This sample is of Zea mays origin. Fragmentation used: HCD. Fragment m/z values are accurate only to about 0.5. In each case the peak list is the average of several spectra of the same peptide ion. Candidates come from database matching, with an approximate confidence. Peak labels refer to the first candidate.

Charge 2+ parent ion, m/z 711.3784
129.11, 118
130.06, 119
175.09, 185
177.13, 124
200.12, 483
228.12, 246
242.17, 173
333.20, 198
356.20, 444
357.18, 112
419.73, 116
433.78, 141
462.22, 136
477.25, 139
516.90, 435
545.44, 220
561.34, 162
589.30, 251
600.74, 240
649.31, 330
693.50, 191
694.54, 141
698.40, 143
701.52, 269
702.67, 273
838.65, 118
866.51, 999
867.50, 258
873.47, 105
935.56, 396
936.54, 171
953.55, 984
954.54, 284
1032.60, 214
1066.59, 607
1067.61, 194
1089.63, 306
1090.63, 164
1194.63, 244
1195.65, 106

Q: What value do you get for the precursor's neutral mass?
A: Taking the proton mass 1.00728 off the m/z and then multiplying by 2 gives 1420.742 Da.

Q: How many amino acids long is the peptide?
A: Number of residues: 13.

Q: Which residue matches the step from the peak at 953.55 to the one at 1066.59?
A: The spacing of 113.04 matches leucine or isoleucine (L/I), whose residue mass is 113.08.

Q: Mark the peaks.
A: y1 +R (175.09); y3 +AS (333.20); y4 +E (462.22); y5 +V (561.34); y6 +H (698.40); y8 +PA (866.51); y8^2 (433.78); y9 +S (953.55); y9^2 (477.25); y10 +L (1066.59); y11 +Q (1194.63); b2 +NL (228.12); b3 +Q (356.20); b10 (1089.63); b10^2 (545.44); a2 (200.12); precursor-H2O^2 (702.67); b3 iso1 (357.18); y8 iso1 (867.50); y9 iso1 (954.54); y10 iso1 (1067.61); b10 iso1 (1090.63); y11 iso1 (1195.65)

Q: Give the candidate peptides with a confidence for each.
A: NLQLSPAHVEASR (confidence 99%)

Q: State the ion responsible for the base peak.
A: The ion y8 accounts for m/z 866.51: the last 8 residues (PAHVEASR), charge 1+.